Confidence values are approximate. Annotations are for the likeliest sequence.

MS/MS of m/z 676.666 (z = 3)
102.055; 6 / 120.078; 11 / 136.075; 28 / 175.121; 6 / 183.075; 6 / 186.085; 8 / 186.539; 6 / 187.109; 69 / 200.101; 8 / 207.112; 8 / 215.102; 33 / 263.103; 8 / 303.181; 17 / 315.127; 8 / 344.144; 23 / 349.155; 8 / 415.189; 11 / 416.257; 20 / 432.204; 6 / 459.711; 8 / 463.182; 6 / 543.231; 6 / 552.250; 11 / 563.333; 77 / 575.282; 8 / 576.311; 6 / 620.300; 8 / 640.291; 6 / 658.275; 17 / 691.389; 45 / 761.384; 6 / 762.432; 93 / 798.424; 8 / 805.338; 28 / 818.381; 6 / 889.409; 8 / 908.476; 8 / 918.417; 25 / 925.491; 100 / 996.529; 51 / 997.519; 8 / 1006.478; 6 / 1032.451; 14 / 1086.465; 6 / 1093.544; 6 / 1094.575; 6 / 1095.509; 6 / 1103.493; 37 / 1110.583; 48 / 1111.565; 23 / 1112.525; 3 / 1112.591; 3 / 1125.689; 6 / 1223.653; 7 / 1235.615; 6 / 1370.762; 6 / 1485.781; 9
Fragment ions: immonium E = 102.055, immonium F = 120.078, immonium Y = 136.075, y(1) = 175.121, a(2) = 187.109, b(2) = 215.102, internal-DF = 263.103, y(2) = 303.181, b(3) = 344.144, b(4) = 415.189, y(3) = 416.257, b(5) = 543.231, y(4) = 563.333, b(6) = 658.275, y(5) = 691.389, y(6) = 762.432, b(7) = 805.338, y(7)-17 = 908.476, b(8) = 918.417, y(7) = 925.491, y(8) = 996.529, b(9) = 1032.451, b(10)-17 = 1086.465, y(9)-17 = 1093.544, b(10) = 1103.493, y(9) = 1110.583, y(10) = 1223.653
Best hit: DVEAQDFINAYAQFLQR
Estimated probability: 99%
Mods: none; Formula: C91H134N24O29; Theoretical neutral mass: 2026.9749 Da; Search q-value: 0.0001

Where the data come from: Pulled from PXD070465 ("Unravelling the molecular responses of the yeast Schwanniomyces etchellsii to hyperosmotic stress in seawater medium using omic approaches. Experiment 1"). Recorded for this sample: organism: Schwanniomyces etchellsii; strain: CECT 11406; material: yeast cells. enzyme=trypsin. Spectrometer: TripleTOF 6600+.